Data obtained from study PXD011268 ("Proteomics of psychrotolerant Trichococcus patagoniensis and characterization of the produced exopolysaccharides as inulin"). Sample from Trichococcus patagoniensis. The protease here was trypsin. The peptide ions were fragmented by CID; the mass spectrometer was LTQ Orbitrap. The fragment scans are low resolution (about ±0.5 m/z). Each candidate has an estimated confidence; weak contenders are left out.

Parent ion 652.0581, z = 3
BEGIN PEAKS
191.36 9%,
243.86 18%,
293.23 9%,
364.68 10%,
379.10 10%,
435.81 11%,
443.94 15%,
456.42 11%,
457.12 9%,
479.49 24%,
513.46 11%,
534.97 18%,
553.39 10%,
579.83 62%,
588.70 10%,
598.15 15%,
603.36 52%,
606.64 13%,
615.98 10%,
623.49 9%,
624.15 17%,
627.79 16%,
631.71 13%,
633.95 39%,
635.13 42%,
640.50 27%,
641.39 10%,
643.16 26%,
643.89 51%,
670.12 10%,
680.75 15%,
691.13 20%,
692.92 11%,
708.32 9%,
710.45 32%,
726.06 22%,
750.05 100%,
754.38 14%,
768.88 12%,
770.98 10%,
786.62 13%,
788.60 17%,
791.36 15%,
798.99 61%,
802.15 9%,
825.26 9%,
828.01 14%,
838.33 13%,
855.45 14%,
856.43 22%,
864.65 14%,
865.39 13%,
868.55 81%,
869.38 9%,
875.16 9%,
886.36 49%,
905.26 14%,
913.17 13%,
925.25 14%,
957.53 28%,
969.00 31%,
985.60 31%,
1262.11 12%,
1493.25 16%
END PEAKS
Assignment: FAGGNKVLVVGNKVDVLPK
Match probability: 99%
Molecular formula: C90H152N24O24
Explained intensity: 40%
Bonds covered: 7 of 18
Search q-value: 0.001
Protein match: Uncharacterized protein (C8U37_10199, A0A2T5IR23)
Residues: 102-120
Taxon: Trichococcus patagoniensis
Observed mass: 1953.152 Da
Order not shown by the fragments: F1-A2, G3-N5, K6-V9, G11-K13, V14-D15, V16-L17, P18-K19
Annotated peaks:
mz,ion
243.86,y2
443.94,b9²⁺
456.42,y4
534.97,y10²⁺
579.83,y17³⁺
603.36,y18³⁺ or b18³⁺
633.95,b13-H2O²⁺
643.16,b13²⁺
670.12,y6
750.05,b15²⁺
754.38,y14²⁺
856.43,b17²⁺
868.55,y17²⁺
886.36,b9
985.60,b10